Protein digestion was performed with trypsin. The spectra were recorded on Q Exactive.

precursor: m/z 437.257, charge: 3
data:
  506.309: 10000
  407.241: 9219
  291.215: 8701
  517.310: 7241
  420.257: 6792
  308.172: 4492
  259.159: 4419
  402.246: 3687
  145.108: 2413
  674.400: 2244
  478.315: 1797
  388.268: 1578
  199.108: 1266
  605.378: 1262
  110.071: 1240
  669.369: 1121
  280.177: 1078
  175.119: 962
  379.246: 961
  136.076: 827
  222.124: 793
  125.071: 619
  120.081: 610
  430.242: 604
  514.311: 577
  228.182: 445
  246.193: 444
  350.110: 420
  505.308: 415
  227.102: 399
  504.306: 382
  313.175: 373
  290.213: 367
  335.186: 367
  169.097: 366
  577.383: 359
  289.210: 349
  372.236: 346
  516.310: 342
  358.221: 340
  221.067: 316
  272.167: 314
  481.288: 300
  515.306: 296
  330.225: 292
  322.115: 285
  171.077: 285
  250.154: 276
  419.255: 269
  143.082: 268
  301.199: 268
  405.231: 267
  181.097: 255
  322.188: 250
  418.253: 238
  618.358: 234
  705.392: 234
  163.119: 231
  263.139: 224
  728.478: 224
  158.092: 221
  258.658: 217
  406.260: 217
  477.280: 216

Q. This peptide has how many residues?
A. 9 amino acid residues.

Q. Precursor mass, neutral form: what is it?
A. Neutral mass = 3 × (m/z − 1.00728) = 1308.749 Da.

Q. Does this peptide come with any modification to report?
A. Yes, the following: an iTRAQ 4-plex tag on the N-terminus and an iTRAQ 4-plex tag on K9.

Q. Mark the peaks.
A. y1+ (291.215) | y2+ (420.257) | y3+ (517.310) | y3++ (259.159) | y4+ (618.358) | y5+ (705.392) | b1+ (308.172) | b2+ (407.241) | b3+ (506.309) | b4+ (605.378) | y2-H2O+ (402.246) | y3-H2O++ (250.154) | b5-H2O+ (674.400) | a1+ (280.177) | a2+ (379.246) | a3+ (478.315) | a4+ (577.383) | int(TP-H2O) (181.097) | int(TP) (199.108) | int(PE) (227.102) | imm(Y) (136.076) | whole tag (145.108)

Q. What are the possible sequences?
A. [iTRAQ4plex]-YVVVSTPEK[iTRAQ4plex]
Posterior probability: 99%

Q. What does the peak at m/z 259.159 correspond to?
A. The peak at m/z 259.159 comes from y3++, that is, the last 3 residues (PEK), charge 2+.

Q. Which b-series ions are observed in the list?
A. b1, b2, b3 and b4.

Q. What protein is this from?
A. Basigin (Bsg, P18572), residues 278 to 286.

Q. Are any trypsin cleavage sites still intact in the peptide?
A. Zero.